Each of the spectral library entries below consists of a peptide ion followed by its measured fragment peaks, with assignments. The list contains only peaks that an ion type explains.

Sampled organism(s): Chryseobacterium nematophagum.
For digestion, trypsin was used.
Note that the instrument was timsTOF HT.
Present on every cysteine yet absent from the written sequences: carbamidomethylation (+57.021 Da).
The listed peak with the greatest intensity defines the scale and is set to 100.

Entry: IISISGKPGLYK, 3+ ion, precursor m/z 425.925
• 288.155 = 4 int. SIS
• 310.176 = 18 y2
• 423.263 = 16 y3
• 431.232 = 6 int. PGLY
• 480.282 = 5 y4
• 481.782 = 3 y9^2+
• 577.336 = 65 y5
• 705.423 = 4 y6
• 762.451 = 16 y7
• 831.468 = 6 y8-H2O
• 849.484 = 100 y8
• 962.567 = 4 y9
Est. probability: 0.99